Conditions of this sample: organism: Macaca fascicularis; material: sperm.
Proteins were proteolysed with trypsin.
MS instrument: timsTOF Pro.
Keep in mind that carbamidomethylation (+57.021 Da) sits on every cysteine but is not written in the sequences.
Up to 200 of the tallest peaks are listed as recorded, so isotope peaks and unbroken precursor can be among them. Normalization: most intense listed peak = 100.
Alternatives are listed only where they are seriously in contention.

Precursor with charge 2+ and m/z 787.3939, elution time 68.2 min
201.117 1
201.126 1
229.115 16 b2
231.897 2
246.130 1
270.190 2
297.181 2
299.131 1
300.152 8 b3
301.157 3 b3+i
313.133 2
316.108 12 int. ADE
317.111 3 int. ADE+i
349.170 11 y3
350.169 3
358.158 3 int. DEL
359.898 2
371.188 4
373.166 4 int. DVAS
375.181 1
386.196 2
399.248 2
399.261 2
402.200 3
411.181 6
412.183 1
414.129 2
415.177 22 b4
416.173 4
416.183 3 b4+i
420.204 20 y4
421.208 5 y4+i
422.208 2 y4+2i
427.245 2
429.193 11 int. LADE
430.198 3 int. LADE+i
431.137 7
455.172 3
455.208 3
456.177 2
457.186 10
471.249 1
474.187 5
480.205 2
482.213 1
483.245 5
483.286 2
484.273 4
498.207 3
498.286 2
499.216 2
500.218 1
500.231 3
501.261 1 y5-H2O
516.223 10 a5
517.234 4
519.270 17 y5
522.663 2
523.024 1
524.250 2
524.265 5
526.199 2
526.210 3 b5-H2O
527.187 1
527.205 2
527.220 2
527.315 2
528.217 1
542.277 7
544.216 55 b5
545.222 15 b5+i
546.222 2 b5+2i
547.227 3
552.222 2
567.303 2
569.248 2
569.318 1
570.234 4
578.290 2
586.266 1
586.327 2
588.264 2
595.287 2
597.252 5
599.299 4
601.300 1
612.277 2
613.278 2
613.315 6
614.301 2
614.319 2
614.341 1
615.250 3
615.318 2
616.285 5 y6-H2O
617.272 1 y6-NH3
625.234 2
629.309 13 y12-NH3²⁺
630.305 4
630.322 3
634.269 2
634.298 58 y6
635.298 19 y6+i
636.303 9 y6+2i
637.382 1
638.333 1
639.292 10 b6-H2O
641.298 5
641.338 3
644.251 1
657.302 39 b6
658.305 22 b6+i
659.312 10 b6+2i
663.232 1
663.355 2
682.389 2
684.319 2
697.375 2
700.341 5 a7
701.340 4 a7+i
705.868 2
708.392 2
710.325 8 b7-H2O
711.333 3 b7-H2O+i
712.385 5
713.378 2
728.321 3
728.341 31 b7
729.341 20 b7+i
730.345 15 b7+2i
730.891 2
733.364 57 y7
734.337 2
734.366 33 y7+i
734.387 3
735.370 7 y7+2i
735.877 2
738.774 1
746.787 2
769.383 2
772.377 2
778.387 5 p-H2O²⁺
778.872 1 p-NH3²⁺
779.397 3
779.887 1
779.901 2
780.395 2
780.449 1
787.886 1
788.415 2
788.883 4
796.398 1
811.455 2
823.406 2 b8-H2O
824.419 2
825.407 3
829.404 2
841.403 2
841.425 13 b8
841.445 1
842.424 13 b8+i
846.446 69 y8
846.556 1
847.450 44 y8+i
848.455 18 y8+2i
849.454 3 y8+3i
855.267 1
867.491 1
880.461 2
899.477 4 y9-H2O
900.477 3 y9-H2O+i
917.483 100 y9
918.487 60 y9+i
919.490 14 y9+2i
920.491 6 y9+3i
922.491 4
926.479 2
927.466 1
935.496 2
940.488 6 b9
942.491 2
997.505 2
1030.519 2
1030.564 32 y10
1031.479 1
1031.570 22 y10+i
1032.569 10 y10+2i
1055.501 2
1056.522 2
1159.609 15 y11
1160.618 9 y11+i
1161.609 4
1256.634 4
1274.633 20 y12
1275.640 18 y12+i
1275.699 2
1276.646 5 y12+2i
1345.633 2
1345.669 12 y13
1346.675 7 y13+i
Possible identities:
1. DLADELALVDVASDK 99%
PTMs: none
Calculated monoisotopic mass: 1572.7883 Da
Explained intensity: 78%
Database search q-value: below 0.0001
Observed mass: 1572.773 Da
Order not shown by the fragments: D1-L2, S13-K15